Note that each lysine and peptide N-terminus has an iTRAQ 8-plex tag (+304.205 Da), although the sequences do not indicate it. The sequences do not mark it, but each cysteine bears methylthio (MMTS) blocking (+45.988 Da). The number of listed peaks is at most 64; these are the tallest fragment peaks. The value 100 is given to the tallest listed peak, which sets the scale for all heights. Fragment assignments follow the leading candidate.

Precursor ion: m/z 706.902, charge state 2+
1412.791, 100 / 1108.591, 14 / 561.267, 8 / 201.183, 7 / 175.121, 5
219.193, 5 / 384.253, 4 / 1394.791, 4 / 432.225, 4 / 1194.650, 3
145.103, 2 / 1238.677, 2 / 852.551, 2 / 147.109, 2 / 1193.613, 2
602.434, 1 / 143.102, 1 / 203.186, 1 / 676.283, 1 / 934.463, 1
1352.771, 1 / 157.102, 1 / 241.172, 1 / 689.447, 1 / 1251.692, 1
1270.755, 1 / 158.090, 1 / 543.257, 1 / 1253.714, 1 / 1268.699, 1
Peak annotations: 175.121 -> y1 +R; 432.225 -> y4 +AGE; 561.267 -> y5 +E; 676.283 -> y6 +D; 852.551 -> b2 +KD; 1238.677 -> b6; 158.090 -> y1-NH3; 543.257 -> y5-H2O
Candidates, best first: {"KDEAGER": "probable"}
Theoretical neutral mass: 1411.7881 Da | Share of listed intensity explained: 13% | Backbone bonds with an ion: 4 of 6 | From protein: Polyamine-modulated factor 1-binding protein 1 (PMFBP1, Q8TBY8)

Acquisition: The sample was prepared from Homo sapiens. Peptides were produced with trypsin as the protease. Instrument of acquisition: TripleTOF 5600.